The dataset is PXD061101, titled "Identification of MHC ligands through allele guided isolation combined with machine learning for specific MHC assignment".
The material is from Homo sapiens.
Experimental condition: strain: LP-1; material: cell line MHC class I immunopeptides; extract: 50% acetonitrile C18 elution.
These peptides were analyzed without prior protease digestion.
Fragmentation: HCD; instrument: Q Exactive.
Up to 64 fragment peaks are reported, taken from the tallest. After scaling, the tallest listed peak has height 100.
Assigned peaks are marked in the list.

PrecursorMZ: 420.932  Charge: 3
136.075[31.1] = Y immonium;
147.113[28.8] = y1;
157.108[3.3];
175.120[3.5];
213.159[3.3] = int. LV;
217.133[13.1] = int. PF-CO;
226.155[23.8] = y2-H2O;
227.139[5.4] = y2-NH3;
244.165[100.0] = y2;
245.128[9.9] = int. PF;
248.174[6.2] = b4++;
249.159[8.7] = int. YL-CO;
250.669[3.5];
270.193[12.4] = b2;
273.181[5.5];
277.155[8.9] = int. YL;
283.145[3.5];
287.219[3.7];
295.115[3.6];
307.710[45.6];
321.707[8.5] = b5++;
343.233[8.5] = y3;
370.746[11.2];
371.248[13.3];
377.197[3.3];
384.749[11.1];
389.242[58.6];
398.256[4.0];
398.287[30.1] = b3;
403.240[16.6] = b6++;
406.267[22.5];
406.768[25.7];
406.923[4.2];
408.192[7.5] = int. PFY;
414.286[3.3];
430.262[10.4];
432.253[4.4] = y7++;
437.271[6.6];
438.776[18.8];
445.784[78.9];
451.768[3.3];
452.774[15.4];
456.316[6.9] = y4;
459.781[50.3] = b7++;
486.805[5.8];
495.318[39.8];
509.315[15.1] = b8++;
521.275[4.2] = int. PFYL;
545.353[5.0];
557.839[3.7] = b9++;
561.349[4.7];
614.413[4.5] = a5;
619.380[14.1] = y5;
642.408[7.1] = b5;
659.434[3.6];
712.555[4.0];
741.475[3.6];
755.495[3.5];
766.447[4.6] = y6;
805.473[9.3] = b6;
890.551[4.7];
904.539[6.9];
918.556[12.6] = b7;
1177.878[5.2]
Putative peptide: RLKPFYLVPK (almost certain)
PTMs: none
Bond coverage: 8 of 9
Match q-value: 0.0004
Taxon: Homo sapiens
Precursor neutral mass: 1259.774 Da
Residues whose order the peaks leave open: R1-L2